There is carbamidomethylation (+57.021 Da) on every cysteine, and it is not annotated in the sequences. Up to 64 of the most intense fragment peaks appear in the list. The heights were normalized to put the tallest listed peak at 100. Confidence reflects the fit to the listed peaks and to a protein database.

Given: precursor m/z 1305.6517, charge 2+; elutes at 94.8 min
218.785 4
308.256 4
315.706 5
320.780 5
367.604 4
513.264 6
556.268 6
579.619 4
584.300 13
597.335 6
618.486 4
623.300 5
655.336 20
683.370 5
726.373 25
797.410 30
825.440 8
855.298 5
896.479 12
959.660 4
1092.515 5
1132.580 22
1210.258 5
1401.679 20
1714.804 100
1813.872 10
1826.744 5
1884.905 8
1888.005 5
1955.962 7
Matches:
1. EAAVAAAAAAVPSEPGDPLEAVAFEEK	fairly confident, 90%
Modified residues: none; Monoisotopic mass: 2609.2861 Da; Precursor mass error: +1.1 ppm; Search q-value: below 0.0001; Precursor neutral mass: 2609.289 Da
Fragment assignments:
b6 513.264
b7 584.300
y5 623.300
b8 655.336
b9 726.373
b10 797.410
b11 896.479
y10 1132.580
y13 1401.679
y16 1714.804
y17 1813.872
y18 1884.905
y19 1955.962

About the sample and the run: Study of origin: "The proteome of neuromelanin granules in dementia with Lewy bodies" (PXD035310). Species sampled: Homo sapiens. The digesting enzyme was trypsin. Instrument and fragmentation method: Orbitrap Fusion Lumos, HCD.